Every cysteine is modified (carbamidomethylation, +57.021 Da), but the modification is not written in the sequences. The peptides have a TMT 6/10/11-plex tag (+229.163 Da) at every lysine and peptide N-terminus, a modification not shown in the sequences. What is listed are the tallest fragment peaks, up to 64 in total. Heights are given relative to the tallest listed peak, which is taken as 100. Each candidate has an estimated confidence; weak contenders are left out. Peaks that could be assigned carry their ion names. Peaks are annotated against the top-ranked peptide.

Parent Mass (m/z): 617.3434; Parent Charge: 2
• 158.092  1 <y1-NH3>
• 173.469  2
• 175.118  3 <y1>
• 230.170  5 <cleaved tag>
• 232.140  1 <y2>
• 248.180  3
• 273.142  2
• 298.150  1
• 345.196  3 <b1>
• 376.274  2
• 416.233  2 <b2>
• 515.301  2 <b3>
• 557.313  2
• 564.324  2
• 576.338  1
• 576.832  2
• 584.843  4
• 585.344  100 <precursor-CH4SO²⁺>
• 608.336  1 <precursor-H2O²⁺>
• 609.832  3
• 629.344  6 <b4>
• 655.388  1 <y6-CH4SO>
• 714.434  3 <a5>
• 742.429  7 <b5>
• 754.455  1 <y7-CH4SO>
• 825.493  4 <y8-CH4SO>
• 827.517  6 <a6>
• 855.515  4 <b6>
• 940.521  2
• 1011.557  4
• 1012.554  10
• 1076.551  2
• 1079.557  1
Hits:
* DAVNIIM[Oxidation]GR (confidence 99%)
Modified residues: oxidation on M7
Calculated mass: 1232.6750 Da
Mass error: -2.2 ppm
Explained intensity: 78%
Source protein: Phospho-2-dehydro-3-deoxyheptonate aldolase (CTHT_0044960, G0S988)
Residues: 48-56
Protein's organism: Chaetomium thermophilum
Observed mass: 1232.672 Da

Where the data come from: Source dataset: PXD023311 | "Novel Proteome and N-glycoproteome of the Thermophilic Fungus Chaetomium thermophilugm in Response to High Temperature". Organism: Thermochaetoides thermophila. Conditions of this sample: strain: CGMCC 3.17990; material: mycelium; medium: CCM medium; time: 3 days growth; temperature: 30, 50 and 55 °C mixed in one TMT set; fraction: 9. Proteolysis was carried out with trypsin. Instrument = Q Exactive Plus; fragmentation = HCD.